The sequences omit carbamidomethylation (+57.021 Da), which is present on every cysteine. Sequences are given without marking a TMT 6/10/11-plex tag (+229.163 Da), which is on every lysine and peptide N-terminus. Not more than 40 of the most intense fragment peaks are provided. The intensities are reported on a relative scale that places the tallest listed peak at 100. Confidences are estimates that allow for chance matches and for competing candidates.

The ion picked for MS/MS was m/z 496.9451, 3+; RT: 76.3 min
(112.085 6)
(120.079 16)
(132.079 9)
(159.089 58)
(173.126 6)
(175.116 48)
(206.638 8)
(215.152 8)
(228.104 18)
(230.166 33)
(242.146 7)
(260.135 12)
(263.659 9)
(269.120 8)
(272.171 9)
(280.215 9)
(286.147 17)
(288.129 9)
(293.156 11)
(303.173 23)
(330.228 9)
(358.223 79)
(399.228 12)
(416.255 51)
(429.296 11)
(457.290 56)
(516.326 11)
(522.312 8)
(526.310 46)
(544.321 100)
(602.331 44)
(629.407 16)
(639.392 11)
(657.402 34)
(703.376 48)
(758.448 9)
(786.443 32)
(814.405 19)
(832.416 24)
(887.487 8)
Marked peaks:
m/z 175.12: y(1) +R
m/z 303.17: y(2) +Q
m/z 416.26: y(3) +L
m/z 602.33: y(4) +W
m/z 703.38: y(5) +T
m/z 832.42: y(6) +E
m/z 358.22: b(1) +Q
m/z 457.29: b(2) +V
m/z 544.32: b(3) +S
m/z 657.40: b(4) +L
m/z 786.44: b(5) +E
m/z 887.49: b(6) +T
m/z 286.15: y(2)-NH3
m/z 399.23: y(3)-NH3
m/z 293.16: y(4)-NH3 2+
m/z 814.41: y(6)-H2O
m/z 526.31: b(3)-H2O
m/z 639.39: b(4)-H2O
m/z 330.23: a(1)
m/z 429.30: a(2)
m/z 516.33: a(3)
m/z 629.41: a(4)
m/z 758.45: a(5)
m/z 242.15: int. LQ
m/z 260.14: int. TW-CO
m/z 288.13: int. TW
m/z 112.09: imm(R-NH3)
m/z 159.09: imm(W)
m/z 230.17: intact tag
Match: QVSLETWLQR
Confidence in the match: 99%
Modified residues: only the fixed ones; Formula: C64[13C]4H110N17[15N]O19; Share of listed intensity explained: 88%; Bonds covered: 9 of 9; Neutral mass: 1487.813 Da

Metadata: Species sampled: Mus musculus. Recorded for this sample: run type: fraction series; material: striatum; mixed conditions: vehicle + L-dopa and sitagliptin + L-dopa; fraction: fraction 11. The peptides result from digestion with trypsin. The measurements used Orbitrap Exploris 240 as the mass spectrometer and HCD for fragmentation.